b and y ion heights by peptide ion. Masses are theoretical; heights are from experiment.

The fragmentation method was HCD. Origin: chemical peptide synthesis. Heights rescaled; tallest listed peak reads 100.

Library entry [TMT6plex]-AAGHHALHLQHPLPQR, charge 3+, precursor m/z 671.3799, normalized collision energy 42
-----
175.119|24 <y1>,
283.666|3 <b4^2+>,
301.207|15 <b1>,
303.178|2 <y2>,
352.195|51 <b5^2+>,
372.244|17 <b2>,
374.217|4 <y6^2+>,
387.714|42 <b6^2+>,
400.230|25 <y3>,
429.266|44 <b3>,
444.256|12 <b7^2+>,
512.786|8 <b8^2+>,
513.314|7 <y4>,
566.325|100 <b4>,
569.328|3 <b9^2+>,
610.367|41 <y5>,
633.357|2 <b10^2+>,
703.384|26 <b5>,
747.426|14 <y6>,
774.421|18 <b6>,
875.485|9 <y7>,
887.505|10 <b7>,
988.569|10 <y8>,
1024.564|2 <b8>,
1125.628|7 <y9>,
1238.712|3 <y10>,
1309.749|3 <y11>
-----

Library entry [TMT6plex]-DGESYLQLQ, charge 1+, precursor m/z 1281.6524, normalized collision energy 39
-----
147.076|8 <y1>,
260.160|4 <y2>,
345.197|47 <b1>,
402.219|20 <b2>,
531.261|77 <b3>,
618.293|100 <b4>,
781.357|74 <b5>,
894.441|32 <b6>,
1022.499|20 <b7>,
1135.583|2 <b8>
-----

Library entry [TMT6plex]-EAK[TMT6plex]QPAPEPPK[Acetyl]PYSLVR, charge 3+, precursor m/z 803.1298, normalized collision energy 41
-----
175.119|27 <y1>,
274.187|3 <y2>,
359.213|22 <b1>,
387.271|4 <y3>,
394.258|28 <b3^2+>,
430.250|12 <b2>,
452.766|3 <y7^2+>,
458.287|100 <b4^2+>,
474.303|6 <y4>,
501.293|8 <y8^2+>,
506.813|21 <b5^2+>,
542.332|46 <b6^2+>,
549.819|22 <y9^2+>,
590.858|2 <b7^2+>,
637.367|3 <y5>,
655.379|24 <b8^2+>,
703.906|4 <b9^2+>,
734.420|47 <y6>,
752.432|1 <b10^2+>,
787.508|12 <b3>,
837.485|2 <b11^2+>,
904.525|6 <y7>,
915.566|17 <b4>,
1001.578|24 <y8>,
1012.619|3 <b5>,
1083.656|6 <b6>,
1098.631|65 <y9>,
1227.673|3 <y10>,
1309.752|3 <b8>,
1324.726|18 <y11>,
1395.763|3 <y12>,
1492.816|9 <y13>
-----

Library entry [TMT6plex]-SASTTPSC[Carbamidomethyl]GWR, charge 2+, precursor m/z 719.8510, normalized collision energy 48
-----
175.119|100 <y1>,
317.202|69 <b1>,
361.198|11 <y2>,
388.239|46 <b2>,
418.220|16 <y3>,
475.271|54 <b3>,
576.319|49 <b4>,
578.250|8 <y4>,
665.282|5 <y5>,
677.367|39 <b5>,
762.335|24 <y6>,
861.452|3 <b7>,
863.383|4 <y7>,
964.431|3 <y8>,
1051.463|2 <y9>,
1122.500|2 <y10>
-----

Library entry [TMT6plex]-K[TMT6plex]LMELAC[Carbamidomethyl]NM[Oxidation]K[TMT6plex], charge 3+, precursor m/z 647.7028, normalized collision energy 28
-----
294.218|8 <b1^2+>,
319.181|6 <y3^2+>,
350.760|12 <b2^2+>,
376.276|28 <y1>,
399.196|19 <y4^2+>,
416.280|30 <b3^2+>,
434.715|5 <y5^2+>,
480.801|75 <b4^2+>,
491.257|5 <y6^2+>,
537.343|87 <b5^2+>,
572.862|100 <b6^2+>,
587.428|4 <b1>,
637.354|26 <y3>,
652.877|49 <b7^2+>,
709.899|29 <b8^2+>,
783.416|7 <b9^2+>,
797.385|23 <y4>,
868.422|13 <y5>,
960.595|6 <b4>,
981.506|5 <y6>,
1073.679|7 <b5>,
1110.548|4 <y7>,
1144.716|6 <b6>
-----

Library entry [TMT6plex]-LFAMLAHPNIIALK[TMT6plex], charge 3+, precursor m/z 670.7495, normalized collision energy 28
-----
343.254|5 <b1>,
376.276|24 <y1>,
489.360|28 <y2>,
499.334|100 <y7^2+>,
507.294|80 <b7^2+>,
555.820|4 <b8^2+>,
560.397|52 <y3>,
567.863|15 <y8^2+>,
603.382|3 <y9^2+>,
612.842|29 <b9^2+>,
659.924|1 <y10^2+>,
669.384|55 <b10^2+>,
673.481|44 <y4>,
692.400|6 <b4>,
725.444|2 <y11^2+>,
725.926|32 <b11^2+>,
760.963|3 <y12^2+>,
761.444|16 <b12^2+>,
786.565|9 <y5>,
805.484|6 <b5>,
817.986|8 <b13^2+>,
834.497|5 <y13^2+>,
876.521|35 <b6>,
900.608|4 <y6>,
997.661|33 <y7>,
1013.580|23 <b7>
-----

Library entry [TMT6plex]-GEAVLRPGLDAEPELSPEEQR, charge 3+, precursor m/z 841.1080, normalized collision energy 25
-----
175.119|8 <y1>,
287.192|1 <b1>,
303.178|27 <y2>,
416.234|5 <b2>,
428.266|18 <b6^2+>,
432.220|9 <y3>,
487.271|2 <b3>,
542.767|7 <y9^2+>,
561.845|3 <b9^2+>,
619.359|100 <b10^2+>,
654.877|5 <b11^2+>,
658.315|4 <y5>,
699.424|2 <b5>,
719.399|47 <b12^2+>,
745.348|4 <y6>,
767.925|1 <b13^2+>,
832.446|17 <b14^2+>,
833.900|2 <y15^2+>,
858.432|8 <y7>,
888.988|9 <b15^2+>,
932.504|15 <b16^2+>,
968.492|1 <y17^2+>,
987.474|1 <y8>,
1018.026|2 <y18^2+>,
1045.552|11 <b18^2+>,
1084.527|19 <y9>,
1110.073|18 <b19^2+>,
1213.570|1 <y10>,
1284.607|22 <y11>,
1399.634|1 <y12>,
1437.790|2 <b12>
-----

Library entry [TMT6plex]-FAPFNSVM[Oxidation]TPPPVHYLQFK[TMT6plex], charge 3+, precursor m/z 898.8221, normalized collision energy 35
-----
376.276|46 <y1>,
377.239|41 <b1>,
448.276|100 <b2>,
523.344|45 <y2>,
532.808|19 <y6^2+>,
545.328|6 <b3>,
630.869|10 <y8^2+>,
651.403|52 <y3>,
679.395|70 <y9^2+>,
692.397|43 <b4>,
727.922|48 <y10^2+>,
764.487|66 <y4>,
778.445|9 <y11^2+>,
806.440|42 <b5>,
893.472|70 <b6>,
927.550|70 <y5>,
992.540|51 <b7>,
1064.609|43 <y6>,
1075.569|25 <y16^2+>,
1139.576|15 <b8>,
1159.614|10 <y18^2+>,
1163.677|10 <y7>,
1240.623|19 <b9>,
1260.730|41 <y8>,
1357.783|40 <y9>,
1454.836|25 <y10>,
1555.883|3 <y11>
-----